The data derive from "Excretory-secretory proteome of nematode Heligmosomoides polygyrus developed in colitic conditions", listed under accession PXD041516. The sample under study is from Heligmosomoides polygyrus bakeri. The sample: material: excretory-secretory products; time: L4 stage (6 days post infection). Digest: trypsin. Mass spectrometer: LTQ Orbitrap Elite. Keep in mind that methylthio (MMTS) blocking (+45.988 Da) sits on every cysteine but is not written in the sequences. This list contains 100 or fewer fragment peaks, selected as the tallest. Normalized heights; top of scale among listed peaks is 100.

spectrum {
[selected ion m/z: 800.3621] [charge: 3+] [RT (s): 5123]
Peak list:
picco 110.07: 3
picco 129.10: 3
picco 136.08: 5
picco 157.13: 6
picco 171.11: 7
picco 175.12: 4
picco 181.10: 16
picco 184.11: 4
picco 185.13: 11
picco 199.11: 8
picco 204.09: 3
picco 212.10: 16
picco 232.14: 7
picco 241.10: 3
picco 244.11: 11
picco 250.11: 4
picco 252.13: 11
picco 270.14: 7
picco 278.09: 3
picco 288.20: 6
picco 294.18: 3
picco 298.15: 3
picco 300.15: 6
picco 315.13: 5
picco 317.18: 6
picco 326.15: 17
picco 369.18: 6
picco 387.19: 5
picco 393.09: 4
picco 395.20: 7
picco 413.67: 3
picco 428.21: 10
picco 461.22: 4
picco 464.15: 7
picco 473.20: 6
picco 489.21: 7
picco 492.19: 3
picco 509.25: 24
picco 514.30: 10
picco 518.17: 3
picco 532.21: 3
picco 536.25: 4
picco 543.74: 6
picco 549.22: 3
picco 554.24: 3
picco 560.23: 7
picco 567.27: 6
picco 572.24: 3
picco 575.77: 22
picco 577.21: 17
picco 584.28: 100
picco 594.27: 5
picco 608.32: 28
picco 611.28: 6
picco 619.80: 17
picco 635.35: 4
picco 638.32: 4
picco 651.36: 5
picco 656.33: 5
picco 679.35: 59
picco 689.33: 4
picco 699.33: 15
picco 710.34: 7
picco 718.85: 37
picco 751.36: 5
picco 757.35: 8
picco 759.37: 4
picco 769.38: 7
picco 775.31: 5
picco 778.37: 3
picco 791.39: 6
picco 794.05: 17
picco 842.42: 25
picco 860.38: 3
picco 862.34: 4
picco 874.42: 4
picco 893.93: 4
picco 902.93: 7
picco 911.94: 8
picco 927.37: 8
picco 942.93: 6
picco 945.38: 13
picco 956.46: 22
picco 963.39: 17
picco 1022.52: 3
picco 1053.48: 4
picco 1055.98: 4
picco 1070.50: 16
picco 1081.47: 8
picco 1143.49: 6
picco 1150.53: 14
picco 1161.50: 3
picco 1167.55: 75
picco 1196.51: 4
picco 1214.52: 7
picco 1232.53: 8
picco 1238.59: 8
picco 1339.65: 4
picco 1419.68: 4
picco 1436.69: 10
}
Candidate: LADQCPTSTPTAPNNYAVNYGR, near certain, 99%
Modified residues: only the fixed ones
Mass error: -1.5 ppm
Bonds covered: 20 of 21
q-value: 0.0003
Source protein: Venom allergen/ancylostoma secreted protein-like 9 (G4XWX8)
Position in protein: 90-111
Precursor neutral mass: 2398.064 Da
Peak identities: y10²⁺ = 584.28 | y10 = 1167.55 | y6 = 679.35 | y13²⁺ = 718.85 | y5 = 608.32 | y7 = 842.42 | y4 = 509.25 | y10-NH3²⁺ = 575.77 | y8 = 956.46 | b5 = 577.21 | y11²⁺ = 619.80 | b9 = 963.39 | y9 = 1070.50 | internal PN = 212.10 | internal PT-H2O = 181.10 | y10-NH3 = 1150.53 | b9-H2O = 945.38 | internal PTA-H2O = 252.13 | b2 = 185.13 | y13 = 1436.69 | b4 = 428.21 | y11 = 1238.59 | y17²⁺ = 911.94 | internal PT = 199.11 | b12 = 1232.53 | y13-NH3²⁺ = 710.34 | y14²⁺ = 769.38 | y17-H2O²⁺ = 902.93 | b12-H2O = 1214.52 | internal PNNY = 489.21 | internal PTA = 270.14 | y2 = 232.14 | y3 = 395.20 | b3 = 300.15 | a2 = 157.13 | y21²⁺ = 1143.49 | y11-NH3²⁺ = 611.28 | immonium Y = 136.08 | internal ADQ = 315.13 | internal PTST = 387.19 | b7 = 775.31 | internal DQC = 393.09 | y1 = 175.12 | y12 = 1339.65 | y9-NH3 = 1053.48 | b8 = 862.34 | b11 = 1161.50 | a5 = 549.22